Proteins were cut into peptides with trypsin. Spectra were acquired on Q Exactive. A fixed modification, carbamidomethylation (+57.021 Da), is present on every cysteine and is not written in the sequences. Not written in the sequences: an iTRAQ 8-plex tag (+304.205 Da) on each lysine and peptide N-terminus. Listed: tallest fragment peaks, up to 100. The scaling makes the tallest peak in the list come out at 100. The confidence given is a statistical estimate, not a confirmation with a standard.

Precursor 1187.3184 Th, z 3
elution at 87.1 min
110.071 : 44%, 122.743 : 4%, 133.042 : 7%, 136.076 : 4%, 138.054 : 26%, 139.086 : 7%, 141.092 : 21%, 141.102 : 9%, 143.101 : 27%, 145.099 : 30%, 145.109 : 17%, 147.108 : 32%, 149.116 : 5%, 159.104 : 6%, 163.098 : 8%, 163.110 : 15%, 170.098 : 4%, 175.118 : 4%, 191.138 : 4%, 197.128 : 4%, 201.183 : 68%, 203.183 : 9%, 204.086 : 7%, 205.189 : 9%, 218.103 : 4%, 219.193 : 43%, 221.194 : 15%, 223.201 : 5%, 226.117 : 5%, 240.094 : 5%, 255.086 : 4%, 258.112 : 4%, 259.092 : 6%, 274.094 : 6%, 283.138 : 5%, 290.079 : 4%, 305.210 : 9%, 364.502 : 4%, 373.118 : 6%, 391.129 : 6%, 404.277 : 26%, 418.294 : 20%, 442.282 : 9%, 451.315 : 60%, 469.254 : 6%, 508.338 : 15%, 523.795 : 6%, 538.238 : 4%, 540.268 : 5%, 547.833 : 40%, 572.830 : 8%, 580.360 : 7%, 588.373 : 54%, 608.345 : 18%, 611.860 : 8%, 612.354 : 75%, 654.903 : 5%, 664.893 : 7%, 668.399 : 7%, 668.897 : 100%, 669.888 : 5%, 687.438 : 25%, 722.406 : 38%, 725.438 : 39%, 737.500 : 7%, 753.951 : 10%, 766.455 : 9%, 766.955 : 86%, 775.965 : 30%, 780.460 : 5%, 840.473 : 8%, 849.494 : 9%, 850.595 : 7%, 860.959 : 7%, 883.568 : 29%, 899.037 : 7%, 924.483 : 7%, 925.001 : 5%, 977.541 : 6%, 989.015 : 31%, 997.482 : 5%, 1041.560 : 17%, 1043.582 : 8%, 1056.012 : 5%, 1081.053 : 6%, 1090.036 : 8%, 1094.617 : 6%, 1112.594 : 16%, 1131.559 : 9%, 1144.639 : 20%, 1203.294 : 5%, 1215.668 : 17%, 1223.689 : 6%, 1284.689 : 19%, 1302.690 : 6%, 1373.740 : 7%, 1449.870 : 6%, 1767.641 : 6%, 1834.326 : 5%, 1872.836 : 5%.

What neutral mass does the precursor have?
It is 3558.933 Da, since (m/z − 1.00728) × 3 gives that value.

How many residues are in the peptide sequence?
Number of residues: 23.

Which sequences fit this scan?
KIEDELITFVCETASATCPVVHK [near certain, 99%]

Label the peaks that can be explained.
668.897 is b6++ | 766.955 is b8-H2O++ | 612.354 is b5++ | 451.315 is y1 | 588.373 is y2 | 110.071 is H immonium | 547.833 is b4++ | 725.438 is b7++ | 775.965 is b8++ | 883.568 is y5 | 687.438 is y3 | 1144.639 is y7 | 1284.689 is y9-H2O | 608.345 is y8++ | 1215.668 is y8 | 1112.594 is y17++ | 305.210 is whole tag | 442.282 is y5++ | 849.494 is b9++ | 572.830 is y7++ | 1043.582 is y6 | 840.473 is b9-H2O++ | 899.037 is b10++ | 850.595 is b2 | 737.500 is b1 | 1373.740 is y10 | 133.042 is C(cam) immonium | 1302.690 is y9 | 1449.870 is b7 | 1223.689 is b5 | 1056.012 is y16++ | 290.079 is int. CE | 197.128 is int. PV

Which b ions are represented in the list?
b1, b2, b4, b5, b6, b7, b8, b9 and b10.

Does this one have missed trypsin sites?
Count: 1. Location: after K1.

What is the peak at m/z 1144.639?
m/z 1144.639, ion y7, the last 7 residues (TCPVVHK), charge 1+.

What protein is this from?
Collagen alpha-1(XIV) chain (COL14A1, Q05707), residues 1200 to 1222.